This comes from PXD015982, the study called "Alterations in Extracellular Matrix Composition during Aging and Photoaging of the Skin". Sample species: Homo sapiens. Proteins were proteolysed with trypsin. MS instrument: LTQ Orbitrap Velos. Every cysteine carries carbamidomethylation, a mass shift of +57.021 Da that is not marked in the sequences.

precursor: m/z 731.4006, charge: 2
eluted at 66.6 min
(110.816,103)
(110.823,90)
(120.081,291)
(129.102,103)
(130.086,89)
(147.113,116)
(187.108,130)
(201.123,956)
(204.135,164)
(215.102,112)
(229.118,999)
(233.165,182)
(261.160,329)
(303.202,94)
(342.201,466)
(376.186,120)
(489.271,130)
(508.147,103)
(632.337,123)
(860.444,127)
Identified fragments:
- 147.113: y1
- 204.135: y2
- 303.202: y3
- 632.337: y7
- 860.444: y9
- 229.118: b2
- 342.201: b3
- 489.271: b4
- 129.102: y1-H2O
- 130.086: y1-NH3
- 187.108: y2-NH3
- 201.123: a2
- 233.165: int. IF-CO
- 261.160: int. IF
- 120.081: imm. F
Best candidate: DIIFLLDGSANVGK [99%]
PTMs: none; Elemental formula: C66H108N16O21; Monoisotopic mass: 1460.7875 Da; Error: -0.6 ppm; Cleavages seen: 8 of 13; Measured neutral mass: 1460.787 Da; Order not shown by the fragments: D1-I2, L6-D7, G8-N11